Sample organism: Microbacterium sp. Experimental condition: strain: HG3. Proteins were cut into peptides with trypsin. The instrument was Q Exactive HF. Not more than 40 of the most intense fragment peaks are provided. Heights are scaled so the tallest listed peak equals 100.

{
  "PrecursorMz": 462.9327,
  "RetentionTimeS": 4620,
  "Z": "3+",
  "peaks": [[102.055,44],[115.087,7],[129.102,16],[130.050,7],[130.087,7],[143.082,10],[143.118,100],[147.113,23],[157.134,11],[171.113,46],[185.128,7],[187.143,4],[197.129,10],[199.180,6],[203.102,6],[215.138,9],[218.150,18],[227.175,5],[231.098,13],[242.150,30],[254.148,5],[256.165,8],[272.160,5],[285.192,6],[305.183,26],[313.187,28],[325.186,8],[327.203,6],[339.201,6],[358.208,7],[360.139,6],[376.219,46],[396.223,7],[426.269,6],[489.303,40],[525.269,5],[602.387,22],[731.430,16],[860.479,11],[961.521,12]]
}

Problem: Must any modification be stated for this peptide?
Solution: No.

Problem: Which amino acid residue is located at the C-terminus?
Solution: Lysine, i.e. K.

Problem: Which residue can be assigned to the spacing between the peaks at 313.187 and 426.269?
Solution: Between the peaks lies a gap of 113.082, matching leucine or isoleucine (L/I), for which the residue mass is 113.084.

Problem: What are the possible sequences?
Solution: AVAAITEELLASAK
Match confidence: confident

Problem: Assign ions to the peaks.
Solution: 147.113 y1 +K, 218.150 y2 +A, 305.183 y3 +S, 376.219 y4 +A, 489.303 y5 +L, 602.387 y6 +L, 731.430 y7 +E, 860.479 y8 +E, 961.521 y9 +T, 171.113 b2 +AV, 242.150 b3 +A, 313.187 b4 +A, 426.269 b5 +I, 129.102 y1-H2O, 130.087 y1-NH3, 358.208 y4-H2O, 143.118 a2, 285.192 a4, 115.087 internal AA-CO, 143.082 internal AA, 157.134 internal AI-CO, 185.128 internal AI, 187.143 internal IT-CO, 197.129 internal IT-H2O, 199.180 internal LL-CO, 203.102 internal TE-CO, 215.138 internal IT, 227.175 internal LL, 231.098 internal TE, 254.148 internal LAS-H2O, 256.165 internal AAI, 272.160 internal LAS, 360.139 internal TEE, 102.055 imm. E

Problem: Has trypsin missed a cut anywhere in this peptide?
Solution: No, none.

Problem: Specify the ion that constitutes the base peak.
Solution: The ion at m/z 143.118 is a2, corresponding to the first 2 residues (AV), charge 1+, minus CO.